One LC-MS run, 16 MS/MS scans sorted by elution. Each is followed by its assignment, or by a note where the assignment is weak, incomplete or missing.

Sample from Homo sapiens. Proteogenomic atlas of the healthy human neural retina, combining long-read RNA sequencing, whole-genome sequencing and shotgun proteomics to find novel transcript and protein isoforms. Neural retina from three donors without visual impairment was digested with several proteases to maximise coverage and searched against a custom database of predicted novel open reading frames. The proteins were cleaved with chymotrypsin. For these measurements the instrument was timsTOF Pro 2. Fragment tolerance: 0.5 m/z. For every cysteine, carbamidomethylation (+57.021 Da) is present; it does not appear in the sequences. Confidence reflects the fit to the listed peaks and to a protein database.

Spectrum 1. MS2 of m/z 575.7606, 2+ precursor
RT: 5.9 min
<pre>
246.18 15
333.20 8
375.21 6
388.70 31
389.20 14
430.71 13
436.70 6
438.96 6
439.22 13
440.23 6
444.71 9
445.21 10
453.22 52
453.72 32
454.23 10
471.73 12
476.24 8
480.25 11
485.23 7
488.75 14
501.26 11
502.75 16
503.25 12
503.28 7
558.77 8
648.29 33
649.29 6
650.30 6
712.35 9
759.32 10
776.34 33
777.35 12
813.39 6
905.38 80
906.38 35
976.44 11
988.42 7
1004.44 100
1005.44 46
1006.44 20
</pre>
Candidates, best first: unidentified
Precursor neutral mass: 1149.507 Da

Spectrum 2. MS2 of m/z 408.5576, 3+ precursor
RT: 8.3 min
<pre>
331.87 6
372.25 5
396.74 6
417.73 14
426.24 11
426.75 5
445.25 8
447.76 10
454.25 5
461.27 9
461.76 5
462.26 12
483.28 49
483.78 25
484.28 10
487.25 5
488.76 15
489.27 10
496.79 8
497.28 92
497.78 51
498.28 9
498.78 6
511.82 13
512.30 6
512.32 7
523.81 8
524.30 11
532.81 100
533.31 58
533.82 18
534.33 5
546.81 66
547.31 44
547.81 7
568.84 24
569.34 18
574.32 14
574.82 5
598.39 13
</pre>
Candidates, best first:
* SNERHARAAVL | almost certain, 99%
Mass error: -1.7 ppm; Matched intensity: 27%; Taxon: Homo sapiens; Precursor neutral mass: 1222.651 Da
Fragment annotation: y9^2 511.82, y10^2 568.84, b4 487.25, b7^2 426.24, b8^2 461.76, b9^2 497.28, b10^2 546.81

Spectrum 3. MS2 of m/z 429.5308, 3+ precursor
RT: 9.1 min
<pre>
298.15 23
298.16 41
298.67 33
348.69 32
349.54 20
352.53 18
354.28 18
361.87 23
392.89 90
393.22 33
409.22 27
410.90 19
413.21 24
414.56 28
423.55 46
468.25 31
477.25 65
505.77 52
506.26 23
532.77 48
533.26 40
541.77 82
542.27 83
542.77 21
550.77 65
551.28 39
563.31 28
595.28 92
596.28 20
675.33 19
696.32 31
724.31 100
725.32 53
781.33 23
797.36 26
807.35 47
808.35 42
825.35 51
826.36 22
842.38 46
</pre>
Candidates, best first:
* HRDADETKEW | highly likely, 95%
Mass error: +1.4 ppm; Matched intensity: 44%; Taxon: Homo sapiens; Precursor neutral mass: 1285.571 Da
Fragment annotation: y4 563.31, y6 807.35, b3 409.22, b5 595.28, b5^2 298.16, b6 724.31, b7 825.35, b7^2 413.21, b8^2 477.25, b9^2 541.77, y5-NH3 675.33, precursor-H2O^3 423.55, b5 M+1 596.28, b6 M+1 725.32, b7 M+1 826.36

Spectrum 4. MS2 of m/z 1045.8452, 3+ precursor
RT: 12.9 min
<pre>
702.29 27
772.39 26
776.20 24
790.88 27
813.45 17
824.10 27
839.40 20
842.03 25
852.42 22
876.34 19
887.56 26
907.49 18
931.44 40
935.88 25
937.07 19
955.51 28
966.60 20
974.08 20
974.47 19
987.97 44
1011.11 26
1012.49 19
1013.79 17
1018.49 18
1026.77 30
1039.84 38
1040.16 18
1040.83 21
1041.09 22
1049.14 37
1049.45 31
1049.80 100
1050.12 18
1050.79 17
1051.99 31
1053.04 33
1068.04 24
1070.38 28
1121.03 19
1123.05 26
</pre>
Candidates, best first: no reliable match
Precursor neutral mass: 3134.514 Da

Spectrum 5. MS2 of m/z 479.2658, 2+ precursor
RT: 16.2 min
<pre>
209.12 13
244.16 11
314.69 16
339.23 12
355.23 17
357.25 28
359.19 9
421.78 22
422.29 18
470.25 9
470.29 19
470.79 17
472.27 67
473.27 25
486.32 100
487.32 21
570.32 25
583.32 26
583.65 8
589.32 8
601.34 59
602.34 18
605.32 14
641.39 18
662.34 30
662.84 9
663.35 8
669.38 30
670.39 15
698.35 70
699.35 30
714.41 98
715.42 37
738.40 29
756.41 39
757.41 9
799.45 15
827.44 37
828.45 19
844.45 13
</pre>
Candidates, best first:
* DKIDPEKL | almost certain, 98%
Mass error: -0.8 ppm; Matched intensity: 60%; Taxon: Homo sapiens; Precursor neutral mass: 956.517 Da
Fragment annotation: y4 486.32, y5 601.34, y6 714.41, y7^2 421.78, b2 244.16, b3 357.25, b4 472.27, b6 698.35, y5-H2O 583.32, b3-H2O 339.23, precursor-H2O^2 470.29, b4 M+1 473.27, y4 M+1 487.32, y5 M+1 602.34, b6 M+1 699.35, y6 M+1 715.42

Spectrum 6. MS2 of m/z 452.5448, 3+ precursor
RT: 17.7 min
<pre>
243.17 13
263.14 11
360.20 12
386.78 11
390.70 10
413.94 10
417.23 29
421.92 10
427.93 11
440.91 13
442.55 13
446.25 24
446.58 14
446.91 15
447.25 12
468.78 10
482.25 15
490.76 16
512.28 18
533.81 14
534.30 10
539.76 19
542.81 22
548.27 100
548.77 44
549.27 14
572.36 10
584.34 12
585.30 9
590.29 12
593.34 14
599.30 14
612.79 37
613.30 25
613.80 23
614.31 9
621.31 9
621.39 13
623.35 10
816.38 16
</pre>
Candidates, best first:
* KMRSSENFDEL | almost certain, 99%
Mass error: -4.5 ppm; Matched intensity: 29%; Taxon: Homo sapiens; Precursor neutral mass: 1354.613 Da
Fragment annotation: b5 590.29, b6^2 360.20, b7^2 417.23, b8^2 490.76, b9^2 548.27, b10^2 612.79

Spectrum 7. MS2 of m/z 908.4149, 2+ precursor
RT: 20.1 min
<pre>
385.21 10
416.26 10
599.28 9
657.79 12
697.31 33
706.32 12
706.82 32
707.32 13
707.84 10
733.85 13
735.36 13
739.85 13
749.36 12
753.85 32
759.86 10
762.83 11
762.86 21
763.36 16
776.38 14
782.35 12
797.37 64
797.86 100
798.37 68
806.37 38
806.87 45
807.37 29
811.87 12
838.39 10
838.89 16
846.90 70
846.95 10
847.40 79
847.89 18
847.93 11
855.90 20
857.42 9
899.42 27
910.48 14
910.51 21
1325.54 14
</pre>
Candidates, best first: no peptide assigned
Precursor neutral mass: 1814.815 Da

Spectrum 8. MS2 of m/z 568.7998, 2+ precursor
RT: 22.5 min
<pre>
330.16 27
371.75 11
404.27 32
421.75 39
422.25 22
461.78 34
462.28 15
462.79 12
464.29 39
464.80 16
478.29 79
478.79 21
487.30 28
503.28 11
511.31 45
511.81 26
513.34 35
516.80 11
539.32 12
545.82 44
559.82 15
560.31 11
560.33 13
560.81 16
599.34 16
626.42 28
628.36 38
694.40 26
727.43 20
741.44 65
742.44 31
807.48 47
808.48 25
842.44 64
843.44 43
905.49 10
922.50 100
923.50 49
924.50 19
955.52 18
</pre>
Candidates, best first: not identified
Precursor neutral mass: 1135.585 Da

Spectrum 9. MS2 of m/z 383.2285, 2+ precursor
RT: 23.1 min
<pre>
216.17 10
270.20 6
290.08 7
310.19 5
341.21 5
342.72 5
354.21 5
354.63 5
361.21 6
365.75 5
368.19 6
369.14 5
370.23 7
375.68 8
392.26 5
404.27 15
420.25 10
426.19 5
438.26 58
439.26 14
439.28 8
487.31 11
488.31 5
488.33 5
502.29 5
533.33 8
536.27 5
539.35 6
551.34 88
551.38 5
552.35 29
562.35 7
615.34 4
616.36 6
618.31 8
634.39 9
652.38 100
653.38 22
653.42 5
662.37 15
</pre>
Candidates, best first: not identified
Precursor neutral mass: 764.442 Da

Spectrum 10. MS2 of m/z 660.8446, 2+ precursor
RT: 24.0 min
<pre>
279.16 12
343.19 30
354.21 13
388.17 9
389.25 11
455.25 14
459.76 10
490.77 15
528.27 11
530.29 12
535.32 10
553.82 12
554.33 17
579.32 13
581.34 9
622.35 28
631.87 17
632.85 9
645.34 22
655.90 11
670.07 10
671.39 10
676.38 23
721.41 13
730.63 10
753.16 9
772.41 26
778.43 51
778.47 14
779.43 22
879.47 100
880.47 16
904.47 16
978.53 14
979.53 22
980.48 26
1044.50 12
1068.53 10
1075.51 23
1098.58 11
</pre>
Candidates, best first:
* VDQVTGVSRGVGF | almost certain, 99%
Mass error: -6.6 ppm; Matched intensity: 41%; Precursor neutral mass: 1319.675 Da
Fragment annotation: y5 535.32, y6 622.35, y7 721.41, y8 778.43, y9 879.47, y10 978.53, y11^2 553.82, b3 343.19, b11 1098.58, a7 671.39, y9 M+1 880.47

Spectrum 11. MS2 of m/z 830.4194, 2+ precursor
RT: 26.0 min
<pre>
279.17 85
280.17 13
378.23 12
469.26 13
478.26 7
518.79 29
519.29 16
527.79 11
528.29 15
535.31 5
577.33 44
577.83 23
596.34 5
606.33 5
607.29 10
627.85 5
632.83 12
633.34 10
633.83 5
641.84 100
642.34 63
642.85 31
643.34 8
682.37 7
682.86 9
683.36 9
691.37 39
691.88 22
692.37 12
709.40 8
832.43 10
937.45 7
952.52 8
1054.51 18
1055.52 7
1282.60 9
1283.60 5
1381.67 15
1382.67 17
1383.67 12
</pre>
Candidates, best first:
* RINPDGSQSVVEVPY | highly likely, 90%
Mass error: -1.3 ppm; Matched intensity: 51%; Taxon: Homo sapiens; Precursor neutral mass: 1658.824 Da
Fragment annotation: y2 279.17, y3 378.23, y5 606.33, b5 596.34, b9^2 478.26, b10 1054.51, b10^2 527.79, b11^2 577.33, b12 1282.60, b12^2 641.84, b13 1381.67, b13^2 691.37, b9-H2O 937.45, b13-H2O^2 682.37, b10 M+1 1055.52, b12 M+1 1283.60

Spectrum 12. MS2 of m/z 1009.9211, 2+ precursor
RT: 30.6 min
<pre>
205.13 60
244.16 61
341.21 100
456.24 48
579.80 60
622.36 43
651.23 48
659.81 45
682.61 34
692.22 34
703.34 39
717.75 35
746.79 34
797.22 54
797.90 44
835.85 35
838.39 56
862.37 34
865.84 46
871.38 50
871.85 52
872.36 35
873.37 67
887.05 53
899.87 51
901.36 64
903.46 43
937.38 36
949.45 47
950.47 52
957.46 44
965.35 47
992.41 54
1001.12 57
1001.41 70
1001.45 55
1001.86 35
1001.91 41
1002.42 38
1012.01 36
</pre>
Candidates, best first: no reliable match
Precursor neutral mass: 2017.828 Da

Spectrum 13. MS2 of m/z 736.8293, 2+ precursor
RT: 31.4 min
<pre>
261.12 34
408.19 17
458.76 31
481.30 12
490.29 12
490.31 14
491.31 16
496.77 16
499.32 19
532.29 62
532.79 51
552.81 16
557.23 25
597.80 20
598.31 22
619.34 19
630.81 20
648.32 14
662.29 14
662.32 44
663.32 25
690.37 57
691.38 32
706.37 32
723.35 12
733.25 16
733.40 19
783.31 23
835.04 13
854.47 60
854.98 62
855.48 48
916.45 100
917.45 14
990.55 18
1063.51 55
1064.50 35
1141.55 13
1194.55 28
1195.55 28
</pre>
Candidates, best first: unassigned
Precursor neutral mass: 1471.644 Da

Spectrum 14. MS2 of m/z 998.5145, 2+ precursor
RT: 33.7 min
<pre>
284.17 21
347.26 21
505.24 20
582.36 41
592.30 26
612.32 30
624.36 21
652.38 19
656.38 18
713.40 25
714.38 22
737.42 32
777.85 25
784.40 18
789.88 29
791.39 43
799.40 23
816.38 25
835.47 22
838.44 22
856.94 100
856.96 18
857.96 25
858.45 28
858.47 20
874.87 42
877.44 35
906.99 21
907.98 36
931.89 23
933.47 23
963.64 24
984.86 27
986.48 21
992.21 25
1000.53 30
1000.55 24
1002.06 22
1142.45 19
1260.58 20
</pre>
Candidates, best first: no peptide assigned
Precursor neutral mass: 1995.014 Da

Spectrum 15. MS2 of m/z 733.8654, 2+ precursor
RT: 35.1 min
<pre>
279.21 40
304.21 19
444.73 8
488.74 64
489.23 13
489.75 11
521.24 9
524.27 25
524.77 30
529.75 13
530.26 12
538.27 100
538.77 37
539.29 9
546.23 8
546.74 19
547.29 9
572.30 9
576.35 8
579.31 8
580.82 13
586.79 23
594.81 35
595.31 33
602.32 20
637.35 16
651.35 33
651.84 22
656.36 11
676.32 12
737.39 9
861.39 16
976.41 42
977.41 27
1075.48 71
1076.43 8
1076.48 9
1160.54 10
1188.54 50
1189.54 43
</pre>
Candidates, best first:
* FRDQEGQDVLLF | almost certain, 98%
Mass error: -2.7 ppm; Matched intensity: 62%; Taxon: Homo sapiens; Precursor neutral mass: 1465.716 Da
Fragment annotation: y2 279.21, b2 304.21, b4 547.29, b5 676.32, b7 861.39, b8 976.41, b8^2 488.74, b9 1075.48, b9^2 538.27, b10 1188.54, b10^2 594.81, b4-NH3 530.26, a10 1160.54, b11^2 or y11-H2O^2 651.35, b8 M+1 977.41, b9 M+1 1076.43, b10 M+1 1189.54

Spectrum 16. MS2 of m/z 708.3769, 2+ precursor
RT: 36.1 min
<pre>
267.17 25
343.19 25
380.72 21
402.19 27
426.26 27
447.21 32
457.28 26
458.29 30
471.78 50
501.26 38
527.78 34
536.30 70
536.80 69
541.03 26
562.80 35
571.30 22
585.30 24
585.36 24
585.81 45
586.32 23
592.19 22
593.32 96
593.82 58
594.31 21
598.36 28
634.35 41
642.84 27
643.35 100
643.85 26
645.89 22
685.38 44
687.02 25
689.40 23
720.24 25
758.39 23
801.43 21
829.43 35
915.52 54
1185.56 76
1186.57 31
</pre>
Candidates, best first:
* SADQVTRALENVL | almost certain, 98%
Mass error: -1.7 ppm; Matched intensity: 43%; Taxon: Homo sapiens; Precursor neutral mass: 1414.739 Da
Fragment annotation: y8 915.52, y8^2 458.29, b4 402.19, b5 501.26, b7 758.39, b8 829.43, b9^2 471.78, b10^2 536.30, b11 1185.56, b11^2 593.32, b12^2 642.84, y4-NH3 457.28, b6-NH3 585.30, a8 801.43, b11 M+1 1186.57